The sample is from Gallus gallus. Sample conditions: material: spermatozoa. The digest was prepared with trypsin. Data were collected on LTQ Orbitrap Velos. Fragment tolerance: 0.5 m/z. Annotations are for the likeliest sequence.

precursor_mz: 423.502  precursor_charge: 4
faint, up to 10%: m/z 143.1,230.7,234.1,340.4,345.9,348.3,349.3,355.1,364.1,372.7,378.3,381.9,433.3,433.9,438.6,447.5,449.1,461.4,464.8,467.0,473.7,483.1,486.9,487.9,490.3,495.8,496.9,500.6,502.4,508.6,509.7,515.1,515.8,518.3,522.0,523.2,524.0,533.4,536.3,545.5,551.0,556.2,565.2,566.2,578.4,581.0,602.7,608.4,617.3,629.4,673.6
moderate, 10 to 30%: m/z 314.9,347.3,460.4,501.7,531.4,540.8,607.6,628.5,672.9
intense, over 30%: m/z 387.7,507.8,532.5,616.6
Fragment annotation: y2 (234.1); y3 (347.3); y4 (460.4); y5 (531.4); y6 (628.5); y6++ (314.9); y11++ (578.4); y14+++ (507.8); y15+++ (540.8); b10++ (532.5); b11+++ (387.7); b12++ (616.6); b13++ (672.9); b12-H2O++ (607.6); y4 isotope (461.4); y6 isotope (629.4)
Leading candidate: AVEHVNKTIAPALISK
Conf.: confident, 99%
Modified residues: none
Calculated mass: 1689.9778 Da
Intensity explained: 67%
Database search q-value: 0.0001
Stretches of unproven order: E3-V5, N6-A10, S15-K16